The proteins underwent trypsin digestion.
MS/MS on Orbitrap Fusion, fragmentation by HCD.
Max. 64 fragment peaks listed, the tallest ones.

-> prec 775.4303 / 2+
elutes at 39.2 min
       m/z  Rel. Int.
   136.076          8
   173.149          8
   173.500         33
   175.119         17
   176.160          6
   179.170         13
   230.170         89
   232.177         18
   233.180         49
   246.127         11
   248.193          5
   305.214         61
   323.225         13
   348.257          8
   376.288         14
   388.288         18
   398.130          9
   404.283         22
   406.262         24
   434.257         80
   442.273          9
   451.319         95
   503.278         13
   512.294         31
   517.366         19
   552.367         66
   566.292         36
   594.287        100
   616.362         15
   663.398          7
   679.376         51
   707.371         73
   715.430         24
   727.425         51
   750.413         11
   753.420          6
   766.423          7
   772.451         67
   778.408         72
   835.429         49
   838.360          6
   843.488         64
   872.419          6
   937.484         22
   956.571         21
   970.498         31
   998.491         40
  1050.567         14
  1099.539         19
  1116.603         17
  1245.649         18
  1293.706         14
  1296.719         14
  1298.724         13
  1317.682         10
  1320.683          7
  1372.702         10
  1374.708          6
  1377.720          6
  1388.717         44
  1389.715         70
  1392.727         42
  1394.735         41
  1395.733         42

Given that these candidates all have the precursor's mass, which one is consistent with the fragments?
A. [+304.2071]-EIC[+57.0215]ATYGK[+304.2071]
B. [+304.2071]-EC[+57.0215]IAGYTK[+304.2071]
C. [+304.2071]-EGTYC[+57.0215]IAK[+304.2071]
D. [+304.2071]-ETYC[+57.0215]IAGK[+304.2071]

B. Series b and y, matched ions: 8 for A, 14 for B, 4 for C and 4 for D.

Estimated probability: 0.99
Marked peaks: 594.287 = b2+ | 451.319 = y1+ | 434.257 = b1+ | 707.371 = b3+ | 778.408 = b4+ | 772.451 = y4+ | 552.367 = y2+ | 843.488 = y5+ | 305.214 = whole tag | 679.376 = a3+ | 835.429 = b5+ | 998.491 = b6+ | 566.292 = a2+ | 970.498 = a6+ | 406.262 = a1+ | 715.430 = y3+ | 956.571 = y6+ | 1099.539 = b7+ | 1116.603 = y7+ | 750.413 = a4+ | 136.076 = imm Y | 766.423 = precursor-H2O++